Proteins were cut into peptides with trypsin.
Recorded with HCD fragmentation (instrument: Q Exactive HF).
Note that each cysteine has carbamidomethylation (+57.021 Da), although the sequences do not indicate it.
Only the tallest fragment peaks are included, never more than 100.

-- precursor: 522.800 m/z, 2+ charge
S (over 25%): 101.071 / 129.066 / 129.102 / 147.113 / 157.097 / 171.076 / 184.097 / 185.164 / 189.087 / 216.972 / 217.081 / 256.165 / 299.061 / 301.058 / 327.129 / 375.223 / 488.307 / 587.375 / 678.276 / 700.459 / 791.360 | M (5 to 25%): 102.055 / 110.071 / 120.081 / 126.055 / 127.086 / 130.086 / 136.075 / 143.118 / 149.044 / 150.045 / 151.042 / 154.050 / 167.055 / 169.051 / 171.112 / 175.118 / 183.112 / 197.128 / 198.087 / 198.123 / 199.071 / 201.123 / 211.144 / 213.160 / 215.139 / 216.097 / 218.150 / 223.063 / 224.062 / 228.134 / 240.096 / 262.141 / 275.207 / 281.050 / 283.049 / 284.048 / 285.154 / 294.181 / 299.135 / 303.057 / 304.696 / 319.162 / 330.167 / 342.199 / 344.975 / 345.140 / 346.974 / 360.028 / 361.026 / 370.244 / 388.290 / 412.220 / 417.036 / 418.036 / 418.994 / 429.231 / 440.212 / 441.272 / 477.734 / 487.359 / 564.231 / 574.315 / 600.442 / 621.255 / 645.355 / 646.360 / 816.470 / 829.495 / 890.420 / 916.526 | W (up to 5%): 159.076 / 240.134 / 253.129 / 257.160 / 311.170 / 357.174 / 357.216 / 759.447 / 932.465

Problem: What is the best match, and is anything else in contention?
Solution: GASEIVLK[Succinyl]K
Estimated probability: 99%
Also possible: none

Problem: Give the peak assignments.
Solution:
a2+: 101.071
imm E: 102.055
b2+: 129.066
y1-H2O+: 129.102
y1-NH3+: 130.086
y1+: 147.113
b3-H2O+: 198.087
b3+: 216.097
b4-H2O+: 327.129
int. SEI: 330.167
int. EIV: 342.199
b4+: 345.140
y2+: 375.223
int. SEIV: 429.231
b5-H2O+: 440.212
int. VLK[Succinyl]: 441.272
y3+: 488.307
y4+: 587.375
y5+: 700.459
y6+: 829.495
y7+: 916.526

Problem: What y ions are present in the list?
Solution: y1, y2, y3, y4, y5, y6 and y7.

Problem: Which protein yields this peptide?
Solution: Plasma membrane calcium-transporting ATPase 2 (Atp2b2, Q9R0K7), residues 581 to 589.